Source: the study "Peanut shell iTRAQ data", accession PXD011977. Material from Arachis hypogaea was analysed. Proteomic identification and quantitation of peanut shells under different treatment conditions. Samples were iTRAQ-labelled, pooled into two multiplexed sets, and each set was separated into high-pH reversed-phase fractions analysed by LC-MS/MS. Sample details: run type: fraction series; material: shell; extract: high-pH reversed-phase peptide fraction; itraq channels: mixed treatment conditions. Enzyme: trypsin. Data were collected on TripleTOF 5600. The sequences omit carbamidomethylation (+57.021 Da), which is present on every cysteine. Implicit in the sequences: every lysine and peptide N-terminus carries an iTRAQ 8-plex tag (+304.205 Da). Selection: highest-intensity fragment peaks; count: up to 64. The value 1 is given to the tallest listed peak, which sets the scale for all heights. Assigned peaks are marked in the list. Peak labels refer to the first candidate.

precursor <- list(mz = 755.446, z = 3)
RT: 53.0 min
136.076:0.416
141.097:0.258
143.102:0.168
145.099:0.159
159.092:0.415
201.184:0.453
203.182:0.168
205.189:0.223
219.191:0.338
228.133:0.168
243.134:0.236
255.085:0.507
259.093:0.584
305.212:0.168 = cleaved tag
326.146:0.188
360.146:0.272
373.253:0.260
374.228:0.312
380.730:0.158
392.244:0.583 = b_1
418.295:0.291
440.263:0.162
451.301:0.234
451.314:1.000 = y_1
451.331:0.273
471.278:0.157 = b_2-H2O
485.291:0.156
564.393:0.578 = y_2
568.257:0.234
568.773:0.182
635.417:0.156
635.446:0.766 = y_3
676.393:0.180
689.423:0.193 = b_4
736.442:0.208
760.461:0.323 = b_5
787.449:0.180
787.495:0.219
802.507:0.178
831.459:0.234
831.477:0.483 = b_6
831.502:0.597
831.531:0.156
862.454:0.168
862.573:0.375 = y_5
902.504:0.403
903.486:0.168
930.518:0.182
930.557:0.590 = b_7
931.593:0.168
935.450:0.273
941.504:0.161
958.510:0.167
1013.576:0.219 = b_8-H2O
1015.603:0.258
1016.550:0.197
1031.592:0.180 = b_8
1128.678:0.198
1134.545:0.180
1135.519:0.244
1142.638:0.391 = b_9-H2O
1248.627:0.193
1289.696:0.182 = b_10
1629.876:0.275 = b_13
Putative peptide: SPLSAAVTEELNLALK (99%)
Elemental formula: C87[13C]14H174N24[15N]2O31 | Calculated mass: 2263.3249 Da | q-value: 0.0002 | Precursor neutral mass: 2263.316 Da | Order taken from the database: P2-S4, N12-L13